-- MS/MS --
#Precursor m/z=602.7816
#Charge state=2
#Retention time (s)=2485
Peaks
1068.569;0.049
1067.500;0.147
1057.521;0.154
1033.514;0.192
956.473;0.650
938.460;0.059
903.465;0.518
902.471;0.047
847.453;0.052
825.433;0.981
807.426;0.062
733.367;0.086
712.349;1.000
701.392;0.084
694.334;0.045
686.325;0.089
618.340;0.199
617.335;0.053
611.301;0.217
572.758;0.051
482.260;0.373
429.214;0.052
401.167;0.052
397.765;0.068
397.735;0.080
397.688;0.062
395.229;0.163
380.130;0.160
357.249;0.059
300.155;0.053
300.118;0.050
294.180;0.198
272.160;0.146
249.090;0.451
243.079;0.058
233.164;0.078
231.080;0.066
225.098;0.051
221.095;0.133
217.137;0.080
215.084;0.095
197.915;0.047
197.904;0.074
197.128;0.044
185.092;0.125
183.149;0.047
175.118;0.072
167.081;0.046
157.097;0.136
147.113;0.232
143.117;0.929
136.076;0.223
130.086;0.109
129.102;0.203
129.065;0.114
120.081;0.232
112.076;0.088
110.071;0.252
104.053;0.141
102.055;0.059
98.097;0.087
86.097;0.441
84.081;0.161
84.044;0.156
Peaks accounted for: 147.113 = y1 +K, 294.180 = y2 +F, 395.229 = y3 +T, 482.260 = y4 +S, 611.301 = y5 +E, 712.349 = y6 +T, 825.433 = y7 +L, 956.473 = y8 +M, 1057.521 = y9 +T, 249.090 = b2 +M(+15.99)T, 380.130 = b3 +M, 129.102 = y1-H2O, 130.086 = y1-NH3, 694.334 = y6-H2O, 807.426 = y7-H2O, 938.460 = y8-H2O, 185.092 = b2-CH4SO, 231.080 = b2-H2O, 429.214 = b4-CH4SO, 221.095 = a2, 84.044 = immonium E-H2O, 84.081 = immonium K-NH3, 86.097 = immonium L/I, 102.055 = immonium E, 104.053 = immonium M, 120.081 = immonium F
Candidates, best first:
1. M(+15.99)TMLTESTFK (confident, 99%)
Formula: C51H85N11O18S2; Monoisotopic mass: 1203.5515 Da; Explained intensity: 59%; Bond coverage: 9 of 9; Protein match: 14 kDa fatty acid-binding protein (P29498); Taxon: Schistosoma mansoni; Measured neutral mass: 1203.549 Da

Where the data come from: Sample source (organism): Schistosoma mansoni. Sample details: material: esophageal fragment of adult worm; time: adult, 45 days after mouse infection. The digest was prepared with trypsin. Instrument for these spectra: Q Exactive HF.